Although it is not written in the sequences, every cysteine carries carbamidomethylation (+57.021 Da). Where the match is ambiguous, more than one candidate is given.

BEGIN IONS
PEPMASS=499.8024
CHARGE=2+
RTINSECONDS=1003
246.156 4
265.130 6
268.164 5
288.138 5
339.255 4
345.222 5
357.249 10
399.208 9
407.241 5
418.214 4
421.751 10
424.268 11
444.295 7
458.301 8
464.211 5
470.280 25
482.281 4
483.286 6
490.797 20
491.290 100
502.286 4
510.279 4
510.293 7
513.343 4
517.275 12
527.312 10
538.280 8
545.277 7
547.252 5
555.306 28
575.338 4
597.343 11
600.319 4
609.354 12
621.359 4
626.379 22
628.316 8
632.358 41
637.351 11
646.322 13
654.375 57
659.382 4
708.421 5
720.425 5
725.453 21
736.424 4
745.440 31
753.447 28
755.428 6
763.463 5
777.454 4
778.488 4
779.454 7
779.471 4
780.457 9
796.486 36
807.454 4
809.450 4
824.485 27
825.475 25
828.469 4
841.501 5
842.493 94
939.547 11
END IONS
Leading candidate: RPIGMVVAR, probability 99%
Monoisotopic mass: 997.5855 Da | Error: +4.7 ppm | Explained intensity: 74%
Assigned peaks: y2 +AR at 246.156, y3 +V at 345.222, y4 +V at 444.295, y5 +M at 575.338, y6 +G at 632.358, y7 +I at 745.440, y8 +P at 842.493, y8^2 at 421.751, b4 at 424.268, b5 +M at 555.306, b6 +V at 654.375, b7 +V at 753.447, b8 +A at 824.485, y8-17 at 825.475, b4-17 at 407.241, b5-17 at 538.280, b6-17 at 637.351, b7-17 at 736.424, b8-17 at 807.454, a3 at 339.255, a5 at 527.312, a6 at 626.379, a7 at 725.453, a8 at 796.486, parent-18^2 at 490.797, parent-17^2 at 491.290, internal PIG at 268.164, internal GMV at 288.138, internal PIGM at 399.208, internal PIGMVV at 597.343

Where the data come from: Taxonomy: Adineta vaga. Sample details: material: whole animal soluble protein extract. The digesting enzyme was trypsin. MS/MS acquired on timsTOF Pro.